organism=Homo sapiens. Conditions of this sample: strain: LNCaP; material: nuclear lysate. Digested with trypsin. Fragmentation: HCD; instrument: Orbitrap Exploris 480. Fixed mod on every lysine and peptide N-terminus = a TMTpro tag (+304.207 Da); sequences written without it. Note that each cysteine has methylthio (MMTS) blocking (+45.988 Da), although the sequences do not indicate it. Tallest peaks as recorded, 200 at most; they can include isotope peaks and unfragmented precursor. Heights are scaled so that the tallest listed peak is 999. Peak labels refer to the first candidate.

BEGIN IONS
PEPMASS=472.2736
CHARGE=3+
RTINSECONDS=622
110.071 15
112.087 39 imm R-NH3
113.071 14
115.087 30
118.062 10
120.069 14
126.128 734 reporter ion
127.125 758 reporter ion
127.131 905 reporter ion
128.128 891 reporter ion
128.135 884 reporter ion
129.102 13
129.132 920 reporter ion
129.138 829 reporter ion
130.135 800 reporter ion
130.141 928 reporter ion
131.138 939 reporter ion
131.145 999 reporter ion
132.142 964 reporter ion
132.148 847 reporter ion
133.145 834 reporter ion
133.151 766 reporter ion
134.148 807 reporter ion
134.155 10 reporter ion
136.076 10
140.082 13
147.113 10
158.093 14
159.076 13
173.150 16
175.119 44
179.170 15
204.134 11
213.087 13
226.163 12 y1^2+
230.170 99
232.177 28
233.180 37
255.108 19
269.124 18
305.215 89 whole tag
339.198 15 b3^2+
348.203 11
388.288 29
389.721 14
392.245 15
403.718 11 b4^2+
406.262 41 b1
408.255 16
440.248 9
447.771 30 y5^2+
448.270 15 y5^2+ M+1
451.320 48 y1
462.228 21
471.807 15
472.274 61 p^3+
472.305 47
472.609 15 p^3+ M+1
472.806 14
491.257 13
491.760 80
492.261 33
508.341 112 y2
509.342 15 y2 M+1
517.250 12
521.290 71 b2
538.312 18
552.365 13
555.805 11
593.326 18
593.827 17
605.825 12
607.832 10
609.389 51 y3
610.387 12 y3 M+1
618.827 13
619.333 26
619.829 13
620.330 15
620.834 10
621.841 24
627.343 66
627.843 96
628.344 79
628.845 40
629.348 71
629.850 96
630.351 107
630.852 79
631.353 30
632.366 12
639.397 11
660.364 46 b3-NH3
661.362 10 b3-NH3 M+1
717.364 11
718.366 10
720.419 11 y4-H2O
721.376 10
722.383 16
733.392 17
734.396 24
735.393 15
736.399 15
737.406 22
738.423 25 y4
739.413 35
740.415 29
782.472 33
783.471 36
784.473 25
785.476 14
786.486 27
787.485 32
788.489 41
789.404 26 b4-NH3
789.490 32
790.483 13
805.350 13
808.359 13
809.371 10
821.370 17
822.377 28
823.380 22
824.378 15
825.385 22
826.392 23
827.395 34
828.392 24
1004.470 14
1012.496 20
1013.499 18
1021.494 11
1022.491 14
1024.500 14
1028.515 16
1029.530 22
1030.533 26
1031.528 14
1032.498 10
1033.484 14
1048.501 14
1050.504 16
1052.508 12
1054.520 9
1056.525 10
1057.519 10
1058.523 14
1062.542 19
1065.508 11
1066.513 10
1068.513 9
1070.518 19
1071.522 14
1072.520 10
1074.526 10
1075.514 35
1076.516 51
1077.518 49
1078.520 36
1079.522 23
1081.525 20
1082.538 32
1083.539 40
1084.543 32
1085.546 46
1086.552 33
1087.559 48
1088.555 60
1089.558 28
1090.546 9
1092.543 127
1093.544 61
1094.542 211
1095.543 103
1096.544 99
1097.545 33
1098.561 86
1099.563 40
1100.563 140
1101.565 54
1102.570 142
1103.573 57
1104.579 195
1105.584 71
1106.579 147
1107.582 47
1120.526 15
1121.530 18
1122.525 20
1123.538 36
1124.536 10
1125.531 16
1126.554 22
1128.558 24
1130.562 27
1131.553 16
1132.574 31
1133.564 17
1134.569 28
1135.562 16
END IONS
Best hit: TDRETGK [fairly high]
PTMs: only the fixed ones
Theoretical neutral mass: 1413.8073 Da
Precursor mass error: -5.9 ppm
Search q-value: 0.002
From protein: RNA-binding protein FUS (FUS, P35637)
Precursor neutral mass: 1413.799 Da
Peptide ends: one end was not made by the enzyme
Order not fixed by the main ion series: none